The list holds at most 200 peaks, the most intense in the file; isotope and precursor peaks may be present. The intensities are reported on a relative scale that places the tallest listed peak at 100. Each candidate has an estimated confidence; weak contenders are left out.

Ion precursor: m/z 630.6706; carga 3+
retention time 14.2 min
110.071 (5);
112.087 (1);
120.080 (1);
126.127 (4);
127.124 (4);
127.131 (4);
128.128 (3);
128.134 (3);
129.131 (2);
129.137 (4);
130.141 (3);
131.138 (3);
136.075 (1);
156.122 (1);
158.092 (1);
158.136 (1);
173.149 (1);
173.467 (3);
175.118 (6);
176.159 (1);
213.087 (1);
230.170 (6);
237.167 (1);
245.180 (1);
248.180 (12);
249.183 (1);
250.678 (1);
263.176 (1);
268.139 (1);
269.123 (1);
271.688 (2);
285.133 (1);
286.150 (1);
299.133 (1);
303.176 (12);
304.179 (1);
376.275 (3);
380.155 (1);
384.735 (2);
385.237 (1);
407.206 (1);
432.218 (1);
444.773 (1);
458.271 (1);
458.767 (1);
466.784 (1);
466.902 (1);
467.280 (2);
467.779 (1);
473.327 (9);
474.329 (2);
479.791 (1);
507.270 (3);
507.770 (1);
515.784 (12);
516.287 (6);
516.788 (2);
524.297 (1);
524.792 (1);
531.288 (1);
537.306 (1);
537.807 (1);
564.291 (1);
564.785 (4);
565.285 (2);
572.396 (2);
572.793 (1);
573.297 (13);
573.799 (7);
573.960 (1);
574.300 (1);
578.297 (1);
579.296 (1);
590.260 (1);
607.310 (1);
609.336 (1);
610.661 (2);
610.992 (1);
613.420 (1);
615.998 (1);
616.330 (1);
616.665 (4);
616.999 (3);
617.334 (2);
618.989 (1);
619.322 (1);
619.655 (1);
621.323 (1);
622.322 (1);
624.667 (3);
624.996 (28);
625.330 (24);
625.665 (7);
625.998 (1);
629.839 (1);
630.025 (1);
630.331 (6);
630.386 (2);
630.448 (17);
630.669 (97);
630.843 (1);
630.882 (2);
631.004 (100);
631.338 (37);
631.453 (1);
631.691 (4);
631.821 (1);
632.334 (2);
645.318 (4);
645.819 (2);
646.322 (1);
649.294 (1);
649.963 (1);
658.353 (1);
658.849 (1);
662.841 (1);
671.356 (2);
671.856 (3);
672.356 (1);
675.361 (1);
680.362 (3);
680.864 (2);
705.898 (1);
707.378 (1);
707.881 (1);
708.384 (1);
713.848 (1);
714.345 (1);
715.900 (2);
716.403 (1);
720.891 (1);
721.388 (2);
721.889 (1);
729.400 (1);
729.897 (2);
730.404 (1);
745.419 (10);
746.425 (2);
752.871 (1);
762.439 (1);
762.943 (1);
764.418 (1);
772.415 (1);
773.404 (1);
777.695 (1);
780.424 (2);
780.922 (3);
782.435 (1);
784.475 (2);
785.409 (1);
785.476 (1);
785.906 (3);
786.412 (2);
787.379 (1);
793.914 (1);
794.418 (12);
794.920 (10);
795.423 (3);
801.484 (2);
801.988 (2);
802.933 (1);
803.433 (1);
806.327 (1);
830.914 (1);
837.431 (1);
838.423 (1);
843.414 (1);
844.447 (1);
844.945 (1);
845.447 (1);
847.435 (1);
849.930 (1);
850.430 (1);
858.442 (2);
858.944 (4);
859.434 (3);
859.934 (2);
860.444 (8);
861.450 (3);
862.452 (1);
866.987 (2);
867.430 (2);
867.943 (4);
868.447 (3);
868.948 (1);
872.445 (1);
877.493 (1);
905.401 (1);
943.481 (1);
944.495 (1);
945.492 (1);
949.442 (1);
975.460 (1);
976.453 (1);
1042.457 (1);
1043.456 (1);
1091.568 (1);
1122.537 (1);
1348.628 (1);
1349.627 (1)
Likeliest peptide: (tmt)-RRPEFDDLTVEQR
Confidence: almost certain
Precursor mass error: -3.1 ppm; Organism: Chaetomium thermophilum; Measured neutral mass: 1888.990 Da; Order taken from the database: P3-E4, L8-T9
Annotation: immonium R-NH3 = 112.087; immonium F = 120.080; tag reporter = 126.127; tag reporter = 127.124; tag reporter = 127.131; tag reporter = 128.128; tag reporter = 128.134; tag reporter = 129.131; tag reporter = 129.137; tag reporter = 130.141; tag reporter = 131.138; y1-NH3 = 158.092; y1 = 175.118; whole tag = 230.170; b2-NH3^2 = 263.176; b2^2 = 271.688; y2-NH3 = 286.150; y2 = 303.176; y2 13C = 304.179; b4^2 = 384.735; b4^2 13C = 385.237; y3 = 432.218; b5^2 = 458.271; b6-NH3^2 = 507.270; b6-NH3^2 13C = 507.770; b6^2 = 515.784; b6^2 13C = 516.287; b6^2 13C2 = 516.788; y4 = 531.288; b7-H2O^2 = 564.291; b7-NH3^2 = 564.785; b7-NH3^2 13C = 565.285; b7^2 = 573.297; b7^2 13C = 573.799; b7^2 13C2 = 574.300; b8-NH3^2 = 621.323; p-H2O^3 = 624.667; p-NH3^3 = 624.996; p-NH3^3 13C = 625.330; p-NH3^3 13C2 = 625.665; p-NH3^3 13C3 = 625.998; p^3 = 630.669; p^3 13C = 631.004; p^3 13C2 = 631.338; b9-H2O^2 = 671.356; b9-NH3^2 = 671.856; b9-NH3^2 13C = 672.356; b9^2 = 680.362; b9^2 13C = 680.864; b10-H2O^2 = 720.891; b10-NH3^2 = 721.388; b10-NH3^2 13C = 721.889; b10^2 = 729.897; b10^2 13C = 730.404; y6 = 745.419; y6 13C = 746.425; y12^2 = 752.871; b11-H2O^2 = 785.409; b11-NH3^2 = 785.906; b11-NH3^2 13C = 786.412; b11^2 = 794.418; b11^2 13C = 794.920; b11^2 13C2 = 795.423; y7-NH3 = 843.414; b12-NH3^2 = 849.930; b12-NH3^2 13C = 850.430; b12^2 = 858.442; b12^2 13C = 858.944; y7 = 860.444; y7 13C = 861.450; y7 13C2 = 862.452; y9 = 1122.537; y11 = 1348.628; y11 13C = 1349.627

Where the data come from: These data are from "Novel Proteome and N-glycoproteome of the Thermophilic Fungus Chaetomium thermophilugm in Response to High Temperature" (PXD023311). The sample analysed here came from Thermochaetoides thermophila. Protein cleavage by trypsin. The fragmentation method was HCD, and the measurements were made on Q Exactive Plus.